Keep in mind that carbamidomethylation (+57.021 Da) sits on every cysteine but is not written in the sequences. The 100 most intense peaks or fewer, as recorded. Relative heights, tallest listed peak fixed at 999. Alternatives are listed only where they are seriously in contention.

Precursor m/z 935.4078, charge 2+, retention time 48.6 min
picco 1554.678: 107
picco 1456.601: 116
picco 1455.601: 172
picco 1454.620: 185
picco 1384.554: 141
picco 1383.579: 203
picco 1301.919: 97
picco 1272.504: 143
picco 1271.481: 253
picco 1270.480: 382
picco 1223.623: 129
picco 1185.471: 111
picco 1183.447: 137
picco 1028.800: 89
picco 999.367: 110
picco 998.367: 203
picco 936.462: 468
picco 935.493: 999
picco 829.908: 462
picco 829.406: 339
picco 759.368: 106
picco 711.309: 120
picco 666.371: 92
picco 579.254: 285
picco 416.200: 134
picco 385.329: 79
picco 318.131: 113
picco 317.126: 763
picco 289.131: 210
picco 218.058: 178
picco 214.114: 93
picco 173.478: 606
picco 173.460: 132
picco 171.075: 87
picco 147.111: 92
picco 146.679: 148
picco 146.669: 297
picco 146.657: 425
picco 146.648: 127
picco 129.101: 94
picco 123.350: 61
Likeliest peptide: CGVVALSGQCGAMGGSCAK
How sure: 0.99
PTMs: only the fixed ones
Calculated mass: 1868.8001 Da
Precursor error: +0.5 ppm
Bonds covered: 9 of 18
Precursor neutral mass: 1868.801 Da
Residues whose order the peaks leave open: C1-G2, G8-Q9, C10-M13, G14-A18
Labelled peaks:
- 317.126: b3
- 1270.480: y13
- 579.254: y6
- 1271.481: y13 iso1
- 289.131: a3
- 1383.579: y14
- 998.367: y10
- 1454.620: y15
- 218.058: b2
- 1183.447: y12
- 416.200: b4
- 318.131: b3 iso1
- 999.367: y10 iso1
- 129.101: y1-H2O
- 147.111: y1

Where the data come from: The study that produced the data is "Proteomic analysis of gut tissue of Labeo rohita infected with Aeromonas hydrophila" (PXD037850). Organism: Labeo rohita. The sample: material: intestine tissue; treatment: vehicle (PBS injection); time: 48 hours post infection. Enzymatic digestion was performed using trypsin. Run on Orbitrap Fusion, fragmented with HCD.